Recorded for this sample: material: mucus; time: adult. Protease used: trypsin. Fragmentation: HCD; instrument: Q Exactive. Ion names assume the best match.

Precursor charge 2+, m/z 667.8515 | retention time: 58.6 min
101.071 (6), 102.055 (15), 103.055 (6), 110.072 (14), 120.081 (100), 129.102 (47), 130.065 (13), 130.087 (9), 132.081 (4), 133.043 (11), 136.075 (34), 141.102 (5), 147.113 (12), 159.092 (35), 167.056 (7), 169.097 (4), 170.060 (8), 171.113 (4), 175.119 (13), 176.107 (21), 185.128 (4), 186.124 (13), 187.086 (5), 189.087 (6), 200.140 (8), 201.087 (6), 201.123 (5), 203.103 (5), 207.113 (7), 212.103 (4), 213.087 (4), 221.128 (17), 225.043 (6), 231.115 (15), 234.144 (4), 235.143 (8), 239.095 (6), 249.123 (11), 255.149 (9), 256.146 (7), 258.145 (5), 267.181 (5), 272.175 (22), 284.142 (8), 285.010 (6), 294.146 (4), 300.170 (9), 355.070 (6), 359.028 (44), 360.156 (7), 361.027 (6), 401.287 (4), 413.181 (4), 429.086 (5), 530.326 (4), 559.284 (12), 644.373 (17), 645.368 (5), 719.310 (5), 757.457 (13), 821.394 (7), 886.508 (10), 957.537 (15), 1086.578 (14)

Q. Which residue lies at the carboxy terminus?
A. The residue is arginine (R).

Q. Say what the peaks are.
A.
* 175.119 = y1 +R
* 401.287 = y3 +IL
* 530.326 = y4 +E
* 644.373 = y5 +N
* 757.457 = y6 +I
* 957.537 = y8 +AE
* 1086.578 = y9 +E
* 249.123 = b2 +FT
* 231.115 = b2-H2O
* 360.156 = b3-H2O
* 221.128 = a2
* 102.055 = Imm-E
* 120.081 = Imm-F

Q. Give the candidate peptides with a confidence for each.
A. FTEAEINEILR (99%)